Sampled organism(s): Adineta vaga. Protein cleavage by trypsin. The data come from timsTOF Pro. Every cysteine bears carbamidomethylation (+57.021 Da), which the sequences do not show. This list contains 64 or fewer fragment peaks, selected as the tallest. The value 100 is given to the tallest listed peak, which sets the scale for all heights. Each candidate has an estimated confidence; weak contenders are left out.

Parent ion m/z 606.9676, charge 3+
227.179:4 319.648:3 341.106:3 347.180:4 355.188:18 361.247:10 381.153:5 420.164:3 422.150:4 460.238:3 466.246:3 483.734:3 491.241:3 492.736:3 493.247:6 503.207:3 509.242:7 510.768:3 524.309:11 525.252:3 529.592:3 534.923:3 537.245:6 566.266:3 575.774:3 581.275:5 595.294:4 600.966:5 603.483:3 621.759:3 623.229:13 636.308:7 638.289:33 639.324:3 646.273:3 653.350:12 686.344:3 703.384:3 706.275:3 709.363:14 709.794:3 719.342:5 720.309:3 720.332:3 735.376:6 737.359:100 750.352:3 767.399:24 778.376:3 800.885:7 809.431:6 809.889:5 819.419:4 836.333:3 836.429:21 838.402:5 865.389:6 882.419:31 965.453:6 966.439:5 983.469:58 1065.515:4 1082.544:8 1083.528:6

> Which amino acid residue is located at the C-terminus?
K = lysine.

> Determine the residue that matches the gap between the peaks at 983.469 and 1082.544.
Peak-to-peak difference 99.075; matches valine (V), residue mass 99.068.

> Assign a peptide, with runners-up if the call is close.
{"TVQHDGVVTDNEYLTK": "99%"}

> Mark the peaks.
361.247: y3; 524.309: y4; 653.350: y5; 767.399: y6; 882.419: y7; 983.469: y8; 1082.544: y9; 809.889: y14++; 466.246: b4; 581.275: b5; 638.289: b6; 319.648: b6++; 737.359: b7; 836.429: b8; 865.389: y7-NH3; 965.453: y8-H2O; 966.439: y8-NH3; 1065.515: y9-NH3; 800.885: y14-H2O++; 719.342: b7-H2O; 720.332: b7-NH3; 460.238: b9-H2O++; 709.363: a7; 600.966: precursor-H2O+++; 381.153: internal QHD

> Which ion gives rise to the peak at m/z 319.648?
The annotation at m/z 319.648 is b6++, which stands for the first 6 residues (TVQHDG), charge 2+.